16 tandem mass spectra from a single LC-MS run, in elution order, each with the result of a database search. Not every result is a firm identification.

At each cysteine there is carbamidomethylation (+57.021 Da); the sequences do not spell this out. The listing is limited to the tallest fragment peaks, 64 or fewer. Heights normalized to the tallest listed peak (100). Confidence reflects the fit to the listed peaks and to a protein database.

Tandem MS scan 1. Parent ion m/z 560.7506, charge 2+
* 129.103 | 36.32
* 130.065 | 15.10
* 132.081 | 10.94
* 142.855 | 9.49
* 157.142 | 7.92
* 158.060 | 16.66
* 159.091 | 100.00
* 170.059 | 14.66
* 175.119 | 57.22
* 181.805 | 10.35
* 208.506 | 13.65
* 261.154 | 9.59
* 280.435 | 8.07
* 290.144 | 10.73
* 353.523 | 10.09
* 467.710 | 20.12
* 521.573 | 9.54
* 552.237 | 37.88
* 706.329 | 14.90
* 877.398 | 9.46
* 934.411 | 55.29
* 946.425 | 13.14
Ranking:
1) WGGNCQKDR [0.99]
Calculated mass: 1119.4880 Da | Error: -1.2 ppm | Bond coverage: 5 of 8 | Species: Homo sapiens | Precursor neutral mass: 1119.487 Da | Residues the ladder does not order: G3-N4, C5-K7
Fragment ions: y1 +R = 175.119; y2 +D = 290.144; y5 +CQK = 706.329; y7 +GN = 877.398; y8 +G = 934.411; y8^2 = 467.710; parent-NH3^2 = 552.237; imm(W) = 159.091

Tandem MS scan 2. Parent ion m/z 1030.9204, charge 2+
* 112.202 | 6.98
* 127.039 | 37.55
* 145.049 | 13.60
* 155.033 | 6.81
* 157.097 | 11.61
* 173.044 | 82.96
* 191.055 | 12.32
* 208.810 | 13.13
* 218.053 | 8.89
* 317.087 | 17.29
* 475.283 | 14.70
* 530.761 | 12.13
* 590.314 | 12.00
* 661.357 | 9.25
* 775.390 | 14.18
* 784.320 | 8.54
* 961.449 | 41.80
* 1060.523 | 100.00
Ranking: no peptide assigned
Precursor neutral mass: 2059.826 Da

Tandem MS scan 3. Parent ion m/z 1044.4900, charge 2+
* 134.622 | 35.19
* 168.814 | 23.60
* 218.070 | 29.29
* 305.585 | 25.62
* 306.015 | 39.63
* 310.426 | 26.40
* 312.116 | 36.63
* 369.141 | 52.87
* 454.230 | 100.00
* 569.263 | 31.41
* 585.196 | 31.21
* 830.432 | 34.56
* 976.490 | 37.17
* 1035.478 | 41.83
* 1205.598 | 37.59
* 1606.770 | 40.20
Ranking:
1) (pyro)-QEAGISEGQGTAGEEEEKKK [0.90]
Calculated mass: 2086.9655 Da | Error: -0.0 ppm | Bond coverage: 6 of 19 | Species: Homo sapiens | Precursor neutral mass: 2086.965 Da | Residues the ladder does not order: Q1-A3, E7-Q9, G10-A12, G13-K20
Fragment ions: y8 = 976.490; y11 +GTA = 1205.598; y15 = 1606.770; b3 +(pyro)-QEA = 312.116; b4 +G = 369.141; b6 +IS = 569.263; parent-H2O^2 = 1035.478

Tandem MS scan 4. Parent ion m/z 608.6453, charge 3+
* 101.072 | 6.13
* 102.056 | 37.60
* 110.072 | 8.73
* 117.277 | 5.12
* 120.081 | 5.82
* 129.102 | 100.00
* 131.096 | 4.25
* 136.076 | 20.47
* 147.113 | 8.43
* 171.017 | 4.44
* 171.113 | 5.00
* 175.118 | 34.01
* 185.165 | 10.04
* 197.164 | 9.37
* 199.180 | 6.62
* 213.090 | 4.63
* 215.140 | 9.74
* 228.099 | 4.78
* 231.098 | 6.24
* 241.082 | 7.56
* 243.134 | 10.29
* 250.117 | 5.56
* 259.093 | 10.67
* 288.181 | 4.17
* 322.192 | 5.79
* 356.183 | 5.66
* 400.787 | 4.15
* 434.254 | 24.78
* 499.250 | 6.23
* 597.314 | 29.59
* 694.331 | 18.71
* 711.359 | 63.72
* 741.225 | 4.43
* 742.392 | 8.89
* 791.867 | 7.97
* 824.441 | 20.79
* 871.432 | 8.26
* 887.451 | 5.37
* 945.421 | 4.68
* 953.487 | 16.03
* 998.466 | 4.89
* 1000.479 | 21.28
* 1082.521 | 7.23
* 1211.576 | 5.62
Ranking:
1) KIIEEEEEINYMKR [0.99]
Calculated mass: 1822.9135 Da | Error: +0.3 ppm | Bond coverage: 9 of 13 | Species: Homo sapiens | Precursor neutral mass: 1822.914 Da | Residues the ladder does not order: K1-I2, I3-E5, M12-K13
Fragment ions: y1 +R = 175.118; y3 +MK = 434.254; y4 +Y = 597.314; y5 +N = 711.359; y5^2 = 356.183; y6 +I = 824.441; y7 +E = 953.487; y8 +E = 1082.521; y9 +E = 1211.576; y12^2 +IEE = 791.867; b6 = 742.392; b7 +E = 871.432; b8 +E = 1000.479; y5-NH3 = 694.331; IE-CO internal = 215.140; EE-CO internal = 231.098; EE-H2O internal = 241.082; IE internal = 243.134; EE internal = 259.093; imm(E) = 102.056; imm(Y) = 136.076

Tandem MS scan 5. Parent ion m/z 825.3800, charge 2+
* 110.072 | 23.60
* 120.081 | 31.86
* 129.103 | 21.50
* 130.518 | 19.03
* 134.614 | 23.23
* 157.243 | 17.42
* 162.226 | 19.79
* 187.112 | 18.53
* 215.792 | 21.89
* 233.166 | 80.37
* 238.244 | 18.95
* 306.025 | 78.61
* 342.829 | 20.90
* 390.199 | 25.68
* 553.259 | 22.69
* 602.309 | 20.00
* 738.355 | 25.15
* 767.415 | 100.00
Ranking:
1) IFGTDSQYNAYNEK [0.60]
Precursor neutral mass: 1648.745 Da
Fragment ions: y3 +NEK = 390.199; y4 +Y = 553.259; y6 +NA = 738.355; y1-H2O = 129.103; a2 = 233.166; imm(F) = 120.081

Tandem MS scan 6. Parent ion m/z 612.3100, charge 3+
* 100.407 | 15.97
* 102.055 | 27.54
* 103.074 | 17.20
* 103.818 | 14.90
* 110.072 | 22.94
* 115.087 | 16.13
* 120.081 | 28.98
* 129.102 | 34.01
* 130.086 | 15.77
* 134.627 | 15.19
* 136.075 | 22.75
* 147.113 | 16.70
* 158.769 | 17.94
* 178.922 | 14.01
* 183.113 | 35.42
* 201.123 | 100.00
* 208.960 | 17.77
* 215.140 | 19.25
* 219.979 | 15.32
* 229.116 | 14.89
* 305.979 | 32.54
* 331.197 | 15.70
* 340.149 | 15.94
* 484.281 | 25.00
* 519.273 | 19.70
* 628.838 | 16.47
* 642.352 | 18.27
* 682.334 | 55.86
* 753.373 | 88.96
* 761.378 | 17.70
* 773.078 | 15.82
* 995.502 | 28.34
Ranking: unassigned
Precursor neutral mass: 1833.908 Da

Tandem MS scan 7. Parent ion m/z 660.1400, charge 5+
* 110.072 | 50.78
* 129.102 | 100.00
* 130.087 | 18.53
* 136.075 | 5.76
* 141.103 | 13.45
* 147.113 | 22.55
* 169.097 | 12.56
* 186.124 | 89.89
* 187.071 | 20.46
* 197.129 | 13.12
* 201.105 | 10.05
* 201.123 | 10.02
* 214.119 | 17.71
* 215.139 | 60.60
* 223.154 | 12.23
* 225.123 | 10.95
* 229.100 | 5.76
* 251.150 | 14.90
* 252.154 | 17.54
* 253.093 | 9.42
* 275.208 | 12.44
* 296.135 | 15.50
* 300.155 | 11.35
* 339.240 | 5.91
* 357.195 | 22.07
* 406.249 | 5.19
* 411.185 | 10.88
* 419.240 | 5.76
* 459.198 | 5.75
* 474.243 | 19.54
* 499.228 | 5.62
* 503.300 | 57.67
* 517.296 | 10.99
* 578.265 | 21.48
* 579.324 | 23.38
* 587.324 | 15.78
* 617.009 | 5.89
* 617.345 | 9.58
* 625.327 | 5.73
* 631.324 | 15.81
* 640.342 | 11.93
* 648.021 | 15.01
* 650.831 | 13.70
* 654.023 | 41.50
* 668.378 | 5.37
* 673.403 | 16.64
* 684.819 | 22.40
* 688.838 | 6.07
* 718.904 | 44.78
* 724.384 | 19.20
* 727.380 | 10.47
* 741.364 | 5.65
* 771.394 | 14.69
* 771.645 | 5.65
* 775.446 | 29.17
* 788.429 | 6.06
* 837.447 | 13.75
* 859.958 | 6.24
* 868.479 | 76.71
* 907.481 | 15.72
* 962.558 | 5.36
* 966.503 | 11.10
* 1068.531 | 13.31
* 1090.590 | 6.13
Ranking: no confident match
Precursor neutral mass: 3295.664 Da

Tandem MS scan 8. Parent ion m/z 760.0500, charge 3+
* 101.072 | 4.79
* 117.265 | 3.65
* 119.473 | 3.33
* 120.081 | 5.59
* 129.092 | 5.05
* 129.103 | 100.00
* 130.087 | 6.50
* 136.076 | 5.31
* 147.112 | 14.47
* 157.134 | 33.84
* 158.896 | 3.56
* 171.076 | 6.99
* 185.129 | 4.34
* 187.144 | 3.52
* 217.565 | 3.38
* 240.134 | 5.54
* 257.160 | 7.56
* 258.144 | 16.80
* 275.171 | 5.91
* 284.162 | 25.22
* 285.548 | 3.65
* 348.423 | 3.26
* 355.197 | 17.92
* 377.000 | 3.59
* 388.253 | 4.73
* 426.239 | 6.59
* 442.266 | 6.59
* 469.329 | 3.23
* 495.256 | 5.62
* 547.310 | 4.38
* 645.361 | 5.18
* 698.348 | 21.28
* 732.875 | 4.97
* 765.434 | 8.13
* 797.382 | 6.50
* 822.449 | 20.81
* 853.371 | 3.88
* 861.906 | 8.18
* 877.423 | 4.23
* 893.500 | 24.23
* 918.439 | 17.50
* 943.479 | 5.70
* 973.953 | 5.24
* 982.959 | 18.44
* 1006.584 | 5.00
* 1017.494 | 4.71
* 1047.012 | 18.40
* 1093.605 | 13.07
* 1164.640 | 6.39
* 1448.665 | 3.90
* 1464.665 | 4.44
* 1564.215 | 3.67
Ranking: unassigned
Precursor neutral mass: 2277.128 Da

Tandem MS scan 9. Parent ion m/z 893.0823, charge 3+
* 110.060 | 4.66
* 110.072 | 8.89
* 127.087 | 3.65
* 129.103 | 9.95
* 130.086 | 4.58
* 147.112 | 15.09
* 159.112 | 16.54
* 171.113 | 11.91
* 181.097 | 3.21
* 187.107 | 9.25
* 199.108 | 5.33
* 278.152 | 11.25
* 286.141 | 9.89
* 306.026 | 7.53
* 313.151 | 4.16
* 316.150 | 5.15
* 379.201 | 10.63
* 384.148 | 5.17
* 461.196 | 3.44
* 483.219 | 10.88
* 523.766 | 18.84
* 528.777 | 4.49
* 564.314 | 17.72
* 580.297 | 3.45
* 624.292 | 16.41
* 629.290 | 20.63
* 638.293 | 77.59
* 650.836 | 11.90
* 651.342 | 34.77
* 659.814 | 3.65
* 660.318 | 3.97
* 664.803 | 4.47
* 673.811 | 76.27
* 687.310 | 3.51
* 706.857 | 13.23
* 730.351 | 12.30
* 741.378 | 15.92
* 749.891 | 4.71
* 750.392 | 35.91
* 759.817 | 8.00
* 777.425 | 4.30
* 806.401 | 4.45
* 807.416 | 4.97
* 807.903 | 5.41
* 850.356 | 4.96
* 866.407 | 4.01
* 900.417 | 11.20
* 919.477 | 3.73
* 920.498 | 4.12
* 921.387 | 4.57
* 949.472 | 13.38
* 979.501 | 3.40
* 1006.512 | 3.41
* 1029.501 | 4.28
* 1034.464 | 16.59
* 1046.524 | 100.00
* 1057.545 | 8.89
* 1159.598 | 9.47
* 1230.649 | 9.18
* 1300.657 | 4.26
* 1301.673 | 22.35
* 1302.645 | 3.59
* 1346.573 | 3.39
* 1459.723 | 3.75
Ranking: unidentified
Precursor neutral mass: 2676.225 Da

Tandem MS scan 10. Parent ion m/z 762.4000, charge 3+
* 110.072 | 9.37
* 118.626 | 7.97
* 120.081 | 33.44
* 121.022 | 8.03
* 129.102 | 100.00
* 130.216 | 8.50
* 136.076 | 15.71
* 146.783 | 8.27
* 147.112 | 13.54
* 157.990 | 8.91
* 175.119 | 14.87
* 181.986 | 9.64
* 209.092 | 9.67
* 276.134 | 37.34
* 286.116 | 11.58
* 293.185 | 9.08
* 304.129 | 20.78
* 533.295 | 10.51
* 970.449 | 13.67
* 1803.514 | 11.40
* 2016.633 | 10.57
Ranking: no confident match
Precursor neutral mass: 2284.178 Da

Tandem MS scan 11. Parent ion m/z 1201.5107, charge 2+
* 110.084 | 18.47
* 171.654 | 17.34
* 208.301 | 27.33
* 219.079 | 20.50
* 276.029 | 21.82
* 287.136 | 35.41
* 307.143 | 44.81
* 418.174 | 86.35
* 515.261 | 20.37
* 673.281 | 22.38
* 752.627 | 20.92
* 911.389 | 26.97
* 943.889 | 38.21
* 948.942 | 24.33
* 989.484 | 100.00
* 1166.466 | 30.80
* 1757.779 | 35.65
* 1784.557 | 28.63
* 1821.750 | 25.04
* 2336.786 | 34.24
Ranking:
1) MSAQVPM(ox)NM(ox)TITGCMMTFYR [0.50]
Precursor neutral mass: 2401.007 Da
Fragment ions: y9 = 1166.466; b2 +MS = 219.079; b4 +AQ = 418.174; SAQ internal = 287.136

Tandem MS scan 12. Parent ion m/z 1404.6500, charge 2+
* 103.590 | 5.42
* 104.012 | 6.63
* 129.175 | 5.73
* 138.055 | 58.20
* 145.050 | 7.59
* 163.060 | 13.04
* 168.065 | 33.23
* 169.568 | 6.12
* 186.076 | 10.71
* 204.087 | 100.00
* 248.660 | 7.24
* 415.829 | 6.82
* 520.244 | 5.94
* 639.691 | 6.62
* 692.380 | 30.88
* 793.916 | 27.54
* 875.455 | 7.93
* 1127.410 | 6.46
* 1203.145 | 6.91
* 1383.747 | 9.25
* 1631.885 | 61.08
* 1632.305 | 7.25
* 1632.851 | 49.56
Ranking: none found
Precursor neutral mass: 2807.285 Da

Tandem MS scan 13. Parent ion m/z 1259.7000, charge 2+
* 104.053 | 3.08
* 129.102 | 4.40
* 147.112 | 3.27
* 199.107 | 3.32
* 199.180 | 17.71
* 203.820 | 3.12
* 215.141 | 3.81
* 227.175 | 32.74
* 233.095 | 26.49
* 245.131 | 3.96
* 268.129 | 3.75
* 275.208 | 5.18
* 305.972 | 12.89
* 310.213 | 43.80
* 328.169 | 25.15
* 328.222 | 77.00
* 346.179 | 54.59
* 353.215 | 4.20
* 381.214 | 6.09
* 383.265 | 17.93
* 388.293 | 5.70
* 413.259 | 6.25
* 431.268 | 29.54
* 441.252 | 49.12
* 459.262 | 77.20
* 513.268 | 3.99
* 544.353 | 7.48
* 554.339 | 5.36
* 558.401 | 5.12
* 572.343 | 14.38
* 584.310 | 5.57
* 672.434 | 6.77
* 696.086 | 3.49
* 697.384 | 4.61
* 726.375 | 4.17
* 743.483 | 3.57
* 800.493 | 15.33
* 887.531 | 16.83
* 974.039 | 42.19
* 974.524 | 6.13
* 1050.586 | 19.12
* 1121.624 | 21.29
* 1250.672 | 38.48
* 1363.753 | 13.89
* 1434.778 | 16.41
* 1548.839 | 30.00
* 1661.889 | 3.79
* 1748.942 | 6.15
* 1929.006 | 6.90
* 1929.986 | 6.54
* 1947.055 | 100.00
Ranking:
1) IITMLPTSINAIEAYSGANGILKK [0.99]
Calculated mass: 2517.3876 Da | Error: -0.9 ppm | Bond coverage: 20 of 23 | Species: Homo sapiens | Precursor neutral mass: 2517.385 Da | Residues the ladder does not order: P6-T7, G20-I21
Fragment ions: y1 +K = 147.112; y2 +K = 275.208; y3 +L = 388.293; y5 +GI = 558.401; y6 +N = 672.434; y7 +A = 743.483; y8 +G = 800.493; y9 +S = 887.531; y10 +Y = 1050.586; y11 +A = 1121.624; y12 +E = 1250.672; y13 +I = 1363.753; y14 +A = 1434.778; y15 +N = 1548.839; y16 +I = 1661.889; y17 +S = 1748.942; y19 +PT = 1947.055; y19^2 = 974.039; b2 +II = 227.175; b3 +T = 328.222; b4 +M = 459.262; b5 +L = 572.343; y1-H2O = 129.102; y19-H2O = 1929.006; b3-H2O = 310.213; b4-H2O = 441.252; b5-H2O = 554.339; a2 = 199.180; a4 = 431.268; a5 = 544.353; PT internal = 199.107; IT internal = 215.141; TM internal = 233.095; ML internal = 245.131; ITM-H2O internal = 328.169; ITM internal = 346.179; PTSIN internal = 513.268; imm(M) = 104.053

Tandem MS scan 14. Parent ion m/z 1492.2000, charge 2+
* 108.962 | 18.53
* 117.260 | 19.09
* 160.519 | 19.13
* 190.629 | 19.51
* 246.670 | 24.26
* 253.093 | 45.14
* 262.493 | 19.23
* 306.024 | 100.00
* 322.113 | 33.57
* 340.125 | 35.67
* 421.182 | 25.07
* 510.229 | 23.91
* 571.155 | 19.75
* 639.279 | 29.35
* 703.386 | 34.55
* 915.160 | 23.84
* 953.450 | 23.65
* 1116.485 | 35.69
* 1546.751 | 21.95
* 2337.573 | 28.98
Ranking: none found
Precursor neutral mass: 2982.385 Da

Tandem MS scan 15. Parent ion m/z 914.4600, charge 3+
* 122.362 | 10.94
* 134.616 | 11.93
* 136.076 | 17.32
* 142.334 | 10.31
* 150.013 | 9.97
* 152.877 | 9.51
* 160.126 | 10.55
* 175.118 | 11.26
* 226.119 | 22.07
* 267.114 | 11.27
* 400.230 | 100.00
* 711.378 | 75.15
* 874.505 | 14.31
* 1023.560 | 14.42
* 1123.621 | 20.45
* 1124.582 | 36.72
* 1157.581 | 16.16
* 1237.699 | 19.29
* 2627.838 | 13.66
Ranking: none found
Precursor neutral mass: 2740.358 Da

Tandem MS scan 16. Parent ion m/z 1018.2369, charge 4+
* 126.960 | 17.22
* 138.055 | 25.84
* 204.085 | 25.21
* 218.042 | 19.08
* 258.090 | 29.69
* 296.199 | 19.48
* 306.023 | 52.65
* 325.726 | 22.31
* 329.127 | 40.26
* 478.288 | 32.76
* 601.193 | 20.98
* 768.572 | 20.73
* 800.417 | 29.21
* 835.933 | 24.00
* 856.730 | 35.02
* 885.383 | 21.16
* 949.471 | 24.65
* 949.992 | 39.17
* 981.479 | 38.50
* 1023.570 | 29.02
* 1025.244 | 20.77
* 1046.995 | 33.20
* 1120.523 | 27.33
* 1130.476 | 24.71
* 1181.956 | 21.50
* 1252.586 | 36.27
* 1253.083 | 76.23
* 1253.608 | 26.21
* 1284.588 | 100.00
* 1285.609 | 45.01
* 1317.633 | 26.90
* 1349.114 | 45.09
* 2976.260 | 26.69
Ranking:
1) GGNASNSCTVLSLLGAPCAFMGSM(ox)APGHVADFLVADFRR [0.60]
Precursor neutral mass: 4068.918 Da
Fragment ions: y3 +FRR = 478.288; y8 = 1023.570; y14^2 = 800.417; y15^2 +A = 835.933; y18^2 +GSM(ox) = 981.479; y19^2 +M = 1046.995; y20^2 +F = 1120.523; y23^2 +PCA = 1284.588; y23^3 = 856.730; y23-CH4SO^2 = 1252.586; b12-H2O = 1130.476; APC internal = 329.127; y23-CH4SO^2 M+1 = 1253.083

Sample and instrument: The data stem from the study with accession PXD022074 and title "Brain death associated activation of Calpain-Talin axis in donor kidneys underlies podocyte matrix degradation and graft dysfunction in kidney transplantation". The sample was taken from Homo sapiens. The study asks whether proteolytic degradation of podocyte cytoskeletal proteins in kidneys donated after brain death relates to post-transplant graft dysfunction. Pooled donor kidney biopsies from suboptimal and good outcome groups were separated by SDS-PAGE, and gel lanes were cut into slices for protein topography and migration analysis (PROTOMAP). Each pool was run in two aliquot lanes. Conditions of this sample: run type: fraction series; material: kidney cortex biopsy, pooled; fraction: gel slice 17. Enzymatic digestion was performed using trypsin. Data acquired on Q Exactive HF.